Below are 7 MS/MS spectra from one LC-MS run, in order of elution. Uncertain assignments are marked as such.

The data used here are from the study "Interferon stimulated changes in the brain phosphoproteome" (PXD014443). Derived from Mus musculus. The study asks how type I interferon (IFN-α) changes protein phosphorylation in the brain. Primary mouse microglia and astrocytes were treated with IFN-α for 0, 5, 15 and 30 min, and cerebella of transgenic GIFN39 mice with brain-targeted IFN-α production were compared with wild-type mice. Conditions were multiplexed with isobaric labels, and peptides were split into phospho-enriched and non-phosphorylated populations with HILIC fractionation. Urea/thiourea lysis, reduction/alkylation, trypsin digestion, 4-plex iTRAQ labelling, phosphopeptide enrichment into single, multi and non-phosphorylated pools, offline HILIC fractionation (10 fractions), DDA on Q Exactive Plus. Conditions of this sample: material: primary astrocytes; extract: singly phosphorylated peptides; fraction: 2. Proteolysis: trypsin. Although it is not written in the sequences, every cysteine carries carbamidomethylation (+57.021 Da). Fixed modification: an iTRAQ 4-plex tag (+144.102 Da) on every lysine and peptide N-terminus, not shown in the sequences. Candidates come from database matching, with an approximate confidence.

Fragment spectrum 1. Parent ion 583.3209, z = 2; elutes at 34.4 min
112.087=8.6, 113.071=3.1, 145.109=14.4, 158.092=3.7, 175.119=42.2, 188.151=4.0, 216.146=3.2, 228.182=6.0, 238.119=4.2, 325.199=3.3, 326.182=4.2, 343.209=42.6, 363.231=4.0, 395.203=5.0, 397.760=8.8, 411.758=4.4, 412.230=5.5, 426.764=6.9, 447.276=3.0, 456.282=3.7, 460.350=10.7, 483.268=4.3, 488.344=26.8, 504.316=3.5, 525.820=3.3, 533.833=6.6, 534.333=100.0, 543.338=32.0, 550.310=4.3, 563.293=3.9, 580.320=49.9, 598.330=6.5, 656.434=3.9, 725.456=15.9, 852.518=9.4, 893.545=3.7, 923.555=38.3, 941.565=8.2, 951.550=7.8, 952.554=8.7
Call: AKPAS[Phospho]PAR 0.99
Modified residues: phosphorylation on S5
Explained intensity: 71%
Protein's organism: Mus musculus
Residues the ladder does not order: P3-A4, P6-A7
Peak labels:
175.119 → y1
343.209 → y3
216.146 → b1
488.344 → b2
656.434 → b4
158.092 → y1-NH3
325.199 → y3-H2O
326.182 → y3-NH3
412.230 → y4-H3PO4
483.268 → y5-H3PO4
580.320 → y6-H3PO4
852.518 → y7-H3PO4
426.764 → y7-H3PO4++
725.456 → b5-H3PO4
363.231 → b5-H3PO4++
411.758 → b6-H3PO4++
893.545 → b7-H3PO4
447.276 → b7-H3PO4++
188.151 → a1
460.350 → a2
534.333 → parent-H3PO4++
112.087 → imm(R-NH3)
145.109 → whole tag

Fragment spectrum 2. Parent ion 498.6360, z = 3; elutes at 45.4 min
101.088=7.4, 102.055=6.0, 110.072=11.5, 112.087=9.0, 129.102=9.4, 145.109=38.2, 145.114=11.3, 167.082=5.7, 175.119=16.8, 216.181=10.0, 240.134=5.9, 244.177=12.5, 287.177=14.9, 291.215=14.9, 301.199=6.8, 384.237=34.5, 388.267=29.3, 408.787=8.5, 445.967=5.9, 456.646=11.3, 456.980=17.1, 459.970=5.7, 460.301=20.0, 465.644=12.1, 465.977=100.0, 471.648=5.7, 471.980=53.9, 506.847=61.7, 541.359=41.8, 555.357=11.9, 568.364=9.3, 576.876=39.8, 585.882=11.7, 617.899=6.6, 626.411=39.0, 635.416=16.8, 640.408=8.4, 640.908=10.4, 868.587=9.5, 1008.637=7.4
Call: VAS[Phospho]PVKRPK 0.99
Modified residues: phosphorylation on S3
Explained intensity: 53%
Protein's organism: Mus musculus
Residues the ladder does not order: A2-S3, P4-V5, K6-R7
Peak labels:
291.215 → y1
388.267 → y2
408.787 → y4++
506.847 → y6++
244.177 → b1
541.359 → y7-H3PO4++
576.876 → y8-H3PO4++
384.237 → b3-H3PO4
216.181 → a1
465.977 → parent-H3PO4+++
112.087 → imm(R-NH3)
145.109 → whole tag

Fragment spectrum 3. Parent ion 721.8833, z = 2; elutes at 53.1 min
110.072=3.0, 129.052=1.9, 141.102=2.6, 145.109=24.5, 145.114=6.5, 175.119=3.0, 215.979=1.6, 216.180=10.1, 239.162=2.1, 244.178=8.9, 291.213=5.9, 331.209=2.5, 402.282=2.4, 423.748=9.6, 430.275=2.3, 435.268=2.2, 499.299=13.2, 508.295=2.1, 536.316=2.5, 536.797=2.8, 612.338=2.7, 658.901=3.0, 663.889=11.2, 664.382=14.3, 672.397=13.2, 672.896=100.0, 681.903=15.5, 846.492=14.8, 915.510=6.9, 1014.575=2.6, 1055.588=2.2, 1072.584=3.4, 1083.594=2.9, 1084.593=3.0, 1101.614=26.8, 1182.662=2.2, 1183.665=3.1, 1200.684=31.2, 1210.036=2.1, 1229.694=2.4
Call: VSVS[Phospho]PGRTSGK 0.99
Modified residues: phosphorylation on S4
Explained intensity: 63%
Protein's organism: Mus musculus
Residues the ladder does not order: P5-R7, S9-G10
Peak labels:
291.213 → y1
435.268 → y3
536.316 → y4
846.492 → y7
423.748 → y7++
244.178 → b1
331.209 → b2
430.275 → b3
915.510 → y8-H3PO4
1014.575 → y9-H3PO4
1101.614 → y10-H3PO4
499.299 → b4-H3PO4
216.180 → a1
402.282 → a3
672.896 → parent-H3PO4++
145.109 → whole tag

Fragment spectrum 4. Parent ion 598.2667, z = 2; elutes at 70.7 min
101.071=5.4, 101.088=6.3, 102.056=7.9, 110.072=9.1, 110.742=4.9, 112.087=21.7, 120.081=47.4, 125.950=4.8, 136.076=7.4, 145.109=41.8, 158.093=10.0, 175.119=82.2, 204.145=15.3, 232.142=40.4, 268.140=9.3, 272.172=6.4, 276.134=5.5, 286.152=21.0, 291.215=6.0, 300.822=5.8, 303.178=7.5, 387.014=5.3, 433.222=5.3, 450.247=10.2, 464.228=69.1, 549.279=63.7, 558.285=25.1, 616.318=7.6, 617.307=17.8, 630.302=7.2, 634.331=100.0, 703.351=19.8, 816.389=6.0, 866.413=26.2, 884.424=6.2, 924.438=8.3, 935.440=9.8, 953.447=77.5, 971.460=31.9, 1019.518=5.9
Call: SYS[Phospho]PSFQR 0.99
Modified residues: phosphorylation on S3
Explained intensity: 72%
Protein's organism: Mus musculus
Residues the ladder does not order: Y2-S3, P4-S5
Peak labels:
175.119 → y1
303.178 → y2
450.247 → y3
634.331 → y5
232.142 → b1
158.093 → y1-NH3
286.152 → y2-NH3
433.222 → y3-NH3
616.318 → y5-H2O
617.307 → y5-NH3
703.351 → y6-H3PO4
866.413 → y7-H3PO4
464.228 → b3-H3PO4
204.145 → a1
549.279 → parent-H3PO4++
276.134 → internal-FQ
101.071 → imm(Q)
112.087 → imm(R-NH3)
120.081 → imm(F)
136.076 → imm(Y)
145.109 → whole tag

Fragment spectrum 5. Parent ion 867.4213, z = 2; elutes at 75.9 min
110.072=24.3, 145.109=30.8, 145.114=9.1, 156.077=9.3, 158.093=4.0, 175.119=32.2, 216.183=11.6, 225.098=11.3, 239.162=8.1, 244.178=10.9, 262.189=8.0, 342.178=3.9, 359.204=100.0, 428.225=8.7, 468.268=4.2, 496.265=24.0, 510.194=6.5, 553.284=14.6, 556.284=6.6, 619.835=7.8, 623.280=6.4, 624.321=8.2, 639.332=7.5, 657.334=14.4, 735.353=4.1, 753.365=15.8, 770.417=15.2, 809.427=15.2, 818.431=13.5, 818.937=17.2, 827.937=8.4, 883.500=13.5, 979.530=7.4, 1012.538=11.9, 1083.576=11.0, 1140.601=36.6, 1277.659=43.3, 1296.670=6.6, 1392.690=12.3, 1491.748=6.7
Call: VDHGAEIITQS[Phospho]PSR 0.65 or VDHGAEIITQSPS[Phospho]R 0.30
The fragments leave the site open.
Protein's organism: Mus musculus
Peak labels, assuming the first:
175.119 → y1
244.178 → b1
359.204 → b2
496.265 → b3
553.284 → b4
624.321 → b5
753.365 → b6
979.530 → b8
158.093 → y1-NH3
342.178 → y3-NH3
428.225 → y4-H3PO4
556.284 → y5-H3PO4
657.334 → y6-H3PO4
770.417 → y7-H3PO4
883.500 → y8-H3PO4
1012.538 → y9-H3PO4
1083.576 → y10-H3PO4
1140.601 → y11-H3PO4
1392.690 → y13-H3PO4
735.353 → b6-H2O
1277.659 → b11-H3PO4
639.332 → b11-H3PO4++
216.183 → a1
468.268 → a3
818.431 → parent-H3PO4++
510.194 → internal-ITQS[Phospho]
110.072 → imm(H)
145.109 → whole tag
818.937 → parent-H3PO4++ M+1

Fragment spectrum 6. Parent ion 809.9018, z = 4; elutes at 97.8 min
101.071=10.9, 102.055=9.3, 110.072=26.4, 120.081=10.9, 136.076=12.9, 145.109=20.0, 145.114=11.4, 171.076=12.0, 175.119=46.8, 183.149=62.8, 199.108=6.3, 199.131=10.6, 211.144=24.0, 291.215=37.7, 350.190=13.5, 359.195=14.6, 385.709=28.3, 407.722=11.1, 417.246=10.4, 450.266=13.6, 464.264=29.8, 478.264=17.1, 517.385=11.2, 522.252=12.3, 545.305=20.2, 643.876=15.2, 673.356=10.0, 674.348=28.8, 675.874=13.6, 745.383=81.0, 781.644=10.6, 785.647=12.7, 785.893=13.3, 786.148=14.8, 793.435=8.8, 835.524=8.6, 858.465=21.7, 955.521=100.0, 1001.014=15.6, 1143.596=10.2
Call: RM[Oxidation]APTPIPTRS[Phospho]PSDSSTASTPIAEQIER 0.70 or RM[Oxidation]APTPIPT[Phospho]RSPSDSSTASTPIAEQIER 0.05
The fragments leave the site open.
Peak labels, assuming the first:
175.119 → y1
417.246 → y3
545.305 → y4
674.348 → y5
745.383 → y6
858.465 → y7
955.521 → y8
478.264 → y8++
1143.596 → y10
359.195 → b5++
407.722 → b6++
464.264 → b7++
350.190 → b5-H2O++
675.874 → b11-H3PO4++
183.149 → internal-PI-CO
199.108 → internal-PT
211.144 → internal-PI
101.071 → imm(Q)
102.055 → imm(E)
145.109 → whole tag

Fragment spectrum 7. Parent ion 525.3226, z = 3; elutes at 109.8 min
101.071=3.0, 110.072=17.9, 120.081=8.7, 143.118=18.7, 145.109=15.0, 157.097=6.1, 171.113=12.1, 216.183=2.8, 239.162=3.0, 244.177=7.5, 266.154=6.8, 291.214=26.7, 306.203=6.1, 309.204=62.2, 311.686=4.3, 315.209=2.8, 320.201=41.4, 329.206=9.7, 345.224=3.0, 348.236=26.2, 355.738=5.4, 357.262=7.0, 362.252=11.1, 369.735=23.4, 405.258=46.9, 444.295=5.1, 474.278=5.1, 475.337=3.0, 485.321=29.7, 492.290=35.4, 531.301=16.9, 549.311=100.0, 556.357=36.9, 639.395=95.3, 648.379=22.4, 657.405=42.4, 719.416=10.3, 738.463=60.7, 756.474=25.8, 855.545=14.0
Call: VLQATVVAVGSGGK 0.99
Modified residues: only the fixed ones
Explained intensity: 76%
Residues the ladder does not order: none
Peak labels:
291.214 → y1
348.236 → y2
405.258 → y3
492.290 → y4
549.311 → y5
648.379 → y6
719.416 → y7
244.177 → b1
357.262 → b2
485.321 → b3
556.357 → b4
657.405 → b5
756.474 → b6
855.545 → b7
474.278 → y4-H2O
531.301 → y5-H2O
266.154 → y5-H2O++
639.395 → b5-H2O
738.463 → b6-H2O
216.183 → a1
143.118 → internal-VA-CO
157.097 → internal-VG
171.113 → internal-VA
101.071 → imm(Q)
145.109 → whole tag